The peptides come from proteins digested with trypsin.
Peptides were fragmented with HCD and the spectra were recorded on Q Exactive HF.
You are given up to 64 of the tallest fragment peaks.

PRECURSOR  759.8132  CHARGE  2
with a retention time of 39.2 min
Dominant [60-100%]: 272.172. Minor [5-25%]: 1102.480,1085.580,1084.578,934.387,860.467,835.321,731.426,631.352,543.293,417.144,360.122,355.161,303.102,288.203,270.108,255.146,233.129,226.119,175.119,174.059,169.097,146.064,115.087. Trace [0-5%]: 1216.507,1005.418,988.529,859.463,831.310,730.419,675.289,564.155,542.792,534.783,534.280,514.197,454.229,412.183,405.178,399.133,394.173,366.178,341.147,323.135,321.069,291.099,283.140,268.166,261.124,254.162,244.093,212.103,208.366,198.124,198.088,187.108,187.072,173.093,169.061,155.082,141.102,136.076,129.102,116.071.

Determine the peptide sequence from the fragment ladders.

For the precursor at m/z 759.8132 in charge state 2+, the neutral mass is 1517.612 Da.

With water plus a proton (19.018) as the starting point, the y ladder from the C-terminus reads:
y1 175.119: +156.101 = R
y2 272.172: +97.053 = P
y 675.289: +403.117 = an unread stretch
y 835.321: +160.032 = C(+57.02)
y 934.387: +99.066 = V
y 1005.418: +71.031 = A
y 1102.480: +97.062 = P
What remains between the final y ion and the whole peptide (MH+)? 416.14 = an unread stretch

b series, N-terminal end first, starting from the mass of a proton (1.007):
b1 174.059: +173.052 = M with the terminal +42.01
b2 303.102: +129.043 = E
b3 360.122: +57.020 = G
b4 417.144: +57.022 = G
b5 514.197: +97.053 = P

What the steps support is [Acetyl]-MEGGPAVC[Carbamidomethyl]{403.117}PR; they leave the rest open.

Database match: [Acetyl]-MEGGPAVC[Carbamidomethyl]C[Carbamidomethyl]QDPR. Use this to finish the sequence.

The gap of 403.117 is C[Carbamidomethyl]QD, calculated 403.116.
Whole peptide: calculated 1517.606 Da, measured 1517.612.

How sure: high
Marked peaks:
m/z 141.102: PA-CO internal
m/z 146.064: a1
m/z 155.082: GP internal
m/z 169.061: EG-H2O internal
m/z 169.097: PA internal
m/z 174.059: b1
m/z 175.119: y1
m/z 187.072: EG internal
m/z 212.103: GGP internal
m/z 226.119: GPA internal
m/z 244.093: QD internal
m/z 254.162: y2-H2O
m/z 255.146: y2-NH3
m/z 268.166: PAV internal
m/z 272.172: y2
m/z 283.140: GGPA internal
m/z 303.102: b2
m/z 321.069: C[Carbamidomethyl]C[Carbamidomethyl] internal
m/z 341.147: QDP internal
m/z 360.122: b3
m/z 399.133: b4-H2O
m/z 417.144: b4
m/z 514.197: b5
m/z 564.155: C[Carbamidomethyl]C[Carbamidomethyl]QD internal
m/z 675.289: y5
m/z 835.321: y6
m/z 934.387: y7
m/z 1005.418: y8
m/z 1102.480: y9